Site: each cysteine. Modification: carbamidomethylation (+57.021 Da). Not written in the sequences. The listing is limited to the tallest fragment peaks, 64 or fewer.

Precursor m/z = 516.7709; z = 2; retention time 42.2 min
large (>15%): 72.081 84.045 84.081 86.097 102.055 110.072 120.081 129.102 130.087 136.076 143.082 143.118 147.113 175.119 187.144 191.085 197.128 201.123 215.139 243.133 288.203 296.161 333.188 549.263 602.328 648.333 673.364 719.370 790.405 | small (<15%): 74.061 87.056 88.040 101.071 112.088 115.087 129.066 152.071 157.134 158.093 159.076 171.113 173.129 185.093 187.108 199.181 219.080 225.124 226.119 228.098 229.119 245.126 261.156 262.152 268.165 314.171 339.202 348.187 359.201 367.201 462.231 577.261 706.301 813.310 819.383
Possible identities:
#1 ELAAVSEASR (near certain, 99%)
Error: +2.4 ppm; Bond coverage: 8 of 9; Protein: Innexin-5 (inx-5, Q23027); Observed mass: 1031.527 Da
Ions assigned: y1 = 175.119, y2 = 262.152, y3 = 333.188, y4 = 462.231, y5 = 549.263, y6 = 648.333, y7 = 719.370, y8 = 790.405, b2 = 243.133, b3 = 314.171, y1-17 = 158.093, y2-17 = 245.126, b2-18 = 225.124, b3-18 = 296.161, b4-18 = 367.201, a1 = 102.055, a2 = 215.139, int(AA-28) = 115.087, int(AA) = 143.082, int(AV-28) = 143.118, int(AS) = 159.076, int(AV) = 171.113, int(VS) = 187.108, Imm-V = 72.081, Imm-E-18 = 84.045, Imm-L/I = 86.097, Imm-R-17 = 112.088

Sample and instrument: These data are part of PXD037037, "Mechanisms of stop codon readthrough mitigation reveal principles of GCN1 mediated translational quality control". The study covers Caenorhabditis elegans and Homo sapiens. The proteins were cleaved with trypsin. Note that the data were acquired on Q Exactive HF with HCD fragmentation.